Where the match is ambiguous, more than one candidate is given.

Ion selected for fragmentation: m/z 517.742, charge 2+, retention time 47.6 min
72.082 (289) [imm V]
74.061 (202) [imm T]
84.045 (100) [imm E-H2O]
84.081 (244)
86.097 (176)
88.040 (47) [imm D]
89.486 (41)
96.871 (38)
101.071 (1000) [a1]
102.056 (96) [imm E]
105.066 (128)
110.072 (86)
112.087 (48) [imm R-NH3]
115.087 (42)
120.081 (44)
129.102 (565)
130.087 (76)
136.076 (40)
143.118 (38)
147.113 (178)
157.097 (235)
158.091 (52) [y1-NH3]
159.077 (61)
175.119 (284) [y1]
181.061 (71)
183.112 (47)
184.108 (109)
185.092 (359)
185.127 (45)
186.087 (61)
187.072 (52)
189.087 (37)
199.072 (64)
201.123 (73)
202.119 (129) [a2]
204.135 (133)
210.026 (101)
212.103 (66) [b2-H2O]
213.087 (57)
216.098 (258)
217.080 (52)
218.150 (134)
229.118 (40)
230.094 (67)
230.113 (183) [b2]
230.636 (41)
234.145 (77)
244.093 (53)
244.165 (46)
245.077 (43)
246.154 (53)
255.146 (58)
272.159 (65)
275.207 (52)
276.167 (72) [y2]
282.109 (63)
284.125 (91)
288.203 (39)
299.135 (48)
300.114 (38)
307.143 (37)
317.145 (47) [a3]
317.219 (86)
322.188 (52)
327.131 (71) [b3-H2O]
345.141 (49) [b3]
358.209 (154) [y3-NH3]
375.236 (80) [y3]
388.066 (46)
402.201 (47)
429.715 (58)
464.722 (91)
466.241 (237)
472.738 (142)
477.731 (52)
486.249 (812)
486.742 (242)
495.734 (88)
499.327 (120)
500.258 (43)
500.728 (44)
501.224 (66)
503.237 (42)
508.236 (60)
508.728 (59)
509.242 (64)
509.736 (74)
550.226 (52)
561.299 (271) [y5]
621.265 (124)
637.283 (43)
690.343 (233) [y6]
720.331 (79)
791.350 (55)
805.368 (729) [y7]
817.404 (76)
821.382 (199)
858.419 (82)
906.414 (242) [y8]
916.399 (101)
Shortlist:
1. (cam)-ATDEGEVTR (fair)

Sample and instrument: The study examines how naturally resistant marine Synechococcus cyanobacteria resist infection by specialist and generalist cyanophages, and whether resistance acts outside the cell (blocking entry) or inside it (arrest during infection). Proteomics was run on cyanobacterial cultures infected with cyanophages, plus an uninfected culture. The sample: organism: Synechococcus; treatment: cyanophage infection. The peptides come from proteins digested with trypsin. Measured on Q Exactive (HCD).